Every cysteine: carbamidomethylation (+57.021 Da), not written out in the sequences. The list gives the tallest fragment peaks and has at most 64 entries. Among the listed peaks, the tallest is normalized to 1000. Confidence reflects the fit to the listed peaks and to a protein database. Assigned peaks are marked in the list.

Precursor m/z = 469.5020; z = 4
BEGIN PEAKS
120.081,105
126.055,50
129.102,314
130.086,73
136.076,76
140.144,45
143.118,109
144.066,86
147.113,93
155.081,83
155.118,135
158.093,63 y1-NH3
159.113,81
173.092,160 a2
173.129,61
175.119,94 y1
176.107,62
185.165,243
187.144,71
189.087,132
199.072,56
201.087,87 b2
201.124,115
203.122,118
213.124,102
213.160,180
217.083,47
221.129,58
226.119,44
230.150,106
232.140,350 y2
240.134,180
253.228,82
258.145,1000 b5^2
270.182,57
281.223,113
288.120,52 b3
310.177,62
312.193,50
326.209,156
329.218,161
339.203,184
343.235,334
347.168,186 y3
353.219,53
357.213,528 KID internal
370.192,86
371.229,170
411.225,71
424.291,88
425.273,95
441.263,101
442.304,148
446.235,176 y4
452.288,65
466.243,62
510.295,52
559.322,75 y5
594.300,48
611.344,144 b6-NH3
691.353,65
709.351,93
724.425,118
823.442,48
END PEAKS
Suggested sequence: AESVKIDKENTTIVN[Deamidated]GR, 0.99
Calculated mass: 1873.9745 Da | Error: +2.3 ppm | Precursor neutral mass: 1873.979 Da | Order not fixed by the main ion series: A1-E2, V4-K5, I6-T12

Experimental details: Conditions of this sample: organism: Clostridium kluyveri-dominated enrichment culture; material: cell pellet; medium: mineral medium. The proteins had been digested by trypsin. Fragmentation was carried out by HCD, with Q Exactive as the instrument.